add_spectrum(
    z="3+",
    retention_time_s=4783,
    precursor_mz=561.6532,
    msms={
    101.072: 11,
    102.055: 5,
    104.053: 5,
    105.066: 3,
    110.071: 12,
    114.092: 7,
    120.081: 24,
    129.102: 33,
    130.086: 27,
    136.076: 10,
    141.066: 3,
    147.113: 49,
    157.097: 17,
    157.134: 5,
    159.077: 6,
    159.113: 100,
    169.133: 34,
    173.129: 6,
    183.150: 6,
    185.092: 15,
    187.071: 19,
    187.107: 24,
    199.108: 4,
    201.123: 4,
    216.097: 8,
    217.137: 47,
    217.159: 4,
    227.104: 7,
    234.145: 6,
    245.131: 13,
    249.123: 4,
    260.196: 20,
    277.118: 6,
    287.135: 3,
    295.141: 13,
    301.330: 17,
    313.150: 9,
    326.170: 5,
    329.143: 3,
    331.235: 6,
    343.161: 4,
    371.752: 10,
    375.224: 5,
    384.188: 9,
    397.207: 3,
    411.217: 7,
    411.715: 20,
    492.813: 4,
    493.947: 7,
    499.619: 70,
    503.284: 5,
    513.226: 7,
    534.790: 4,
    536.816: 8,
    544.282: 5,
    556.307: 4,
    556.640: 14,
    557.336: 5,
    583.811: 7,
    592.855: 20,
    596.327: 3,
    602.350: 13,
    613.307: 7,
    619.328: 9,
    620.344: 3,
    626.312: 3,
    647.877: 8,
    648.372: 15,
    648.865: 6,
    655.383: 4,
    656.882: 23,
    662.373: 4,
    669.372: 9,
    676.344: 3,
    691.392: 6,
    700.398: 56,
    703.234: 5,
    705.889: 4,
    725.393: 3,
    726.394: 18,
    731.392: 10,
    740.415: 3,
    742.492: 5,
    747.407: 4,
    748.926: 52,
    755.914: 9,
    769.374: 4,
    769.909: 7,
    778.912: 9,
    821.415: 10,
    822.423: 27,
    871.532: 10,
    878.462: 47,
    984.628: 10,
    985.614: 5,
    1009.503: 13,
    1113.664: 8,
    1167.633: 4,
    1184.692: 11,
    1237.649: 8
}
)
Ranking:
  SVPSQAEIEARLAALK (99%)
Monoisotopic mass: 1681.9363 Da
Error: +0.9 ppm
Intensity explained: 50%
Cleavages seen: 11 of 15
Taxon: Mus musculus
Neutral mass: 1681.938 Da
Identified fragments:
ion	m/z
Imm-Q	101.072
Imm-E	102.055
y1-H2O+	129.102
y1-NH3+	130.086
y1+	147.113
a2+	159.113
b2+	187.107
y2+	260.196
internal-SQA	287.135
internal-PSQ-H2O	295.141
internal-PSQ	313.150
internal-QAE	329.143
y3+	331.235
y7++	371.752
internal-PSQA	384.188
y9++	492.813
y14+++	499.619
internal-PSQAE	513.226
y10++	557.336
y11++	592.855
internal-PSQAEI	626.312
y12-H2O++	647.877
y12-NH3++	648.372
y12++	656.882
y13-H2O++	691.392
y13++	700.398
y14-NH3++	740.415
y7+	742.492
y14++	748.926
y8+	871.532
y9+	984.628
y10+	1113.664
y11+	1184.692
Likely co-fragmented peptide: IMFEVQDLK, 2+, precursor 561.80. Ions: b2+ 245.131, y3+ 375.224, y4+ 503.284, y5+ 602.350, y6+ 731.392, y7+ 878.462, y8+ 1009.503

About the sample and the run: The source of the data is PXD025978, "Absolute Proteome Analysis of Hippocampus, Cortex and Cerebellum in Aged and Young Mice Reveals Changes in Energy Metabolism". The biological source of the sample is Mus musculus. Sample conditions: strain: C57BL/10J; extract: SDS lysate, MED FASP LysC and trypsin digest. Digestion protease: trypsin. Instrument and fragmentation method: Q Exactive HF, HCD.